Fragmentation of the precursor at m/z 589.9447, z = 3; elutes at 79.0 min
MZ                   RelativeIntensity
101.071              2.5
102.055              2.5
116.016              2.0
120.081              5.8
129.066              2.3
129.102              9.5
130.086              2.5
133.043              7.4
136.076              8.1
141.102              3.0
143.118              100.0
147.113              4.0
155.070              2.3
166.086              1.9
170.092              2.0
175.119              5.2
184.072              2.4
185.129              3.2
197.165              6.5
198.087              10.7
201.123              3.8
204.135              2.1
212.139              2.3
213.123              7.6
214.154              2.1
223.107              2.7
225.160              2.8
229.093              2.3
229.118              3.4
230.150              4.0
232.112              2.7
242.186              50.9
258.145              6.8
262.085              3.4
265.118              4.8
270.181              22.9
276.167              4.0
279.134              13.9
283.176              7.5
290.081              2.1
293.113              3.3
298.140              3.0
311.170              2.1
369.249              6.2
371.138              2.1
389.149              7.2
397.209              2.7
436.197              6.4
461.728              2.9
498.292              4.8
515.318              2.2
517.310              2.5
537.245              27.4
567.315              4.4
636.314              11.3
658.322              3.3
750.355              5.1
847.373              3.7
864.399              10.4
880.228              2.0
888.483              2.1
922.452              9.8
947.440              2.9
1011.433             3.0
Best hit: (+57.02)-LVVEC(+57.02)VM(+15.99)NNVTC(+57.02)TR (confidence 70%)
Neutral mass: 1766.812 Da
Assigned peaks:
102.055 imm. E
133.043 imm. C(cam)
143.118 a1
175.119 y1
201.123 internal-VT
229.093 internal-NN
229.118 internal-VE
242.186 a2
262.085 internal-M(+15.99)N
270.181 b2
276.167 y2
290.081 internal-EC(+57.02)
369.249 b3
371.138 internal-VEC(+57.02)-H2O
389.149 internal-VEC(+57.02)
436.197 y3
498.292 b4
537.245 y4
636.314 y5
658.322 b5
750.355 y6
847.373 y7-NH3
864.399 y7
947.440 y8-CH4SO
1011.433 y8

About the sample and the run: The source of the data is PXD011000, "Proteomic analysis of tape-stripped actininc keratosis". The specimen is from Homo sapiens. The study evaluates tape stripping of the stratum corneum as a non-invasive way to profile the skin proteome in actinic keratosis. Tape strips from lesional and normal skin of five patients were analysed by label-free LC-MS/MS, each in two technical replicate injections. Conditions of this sample: material: skin stratum corneum (tape strip); clinical group: actinic keratosis lesion. Digest: trypsin. Acquired on Q Exactive with HCD.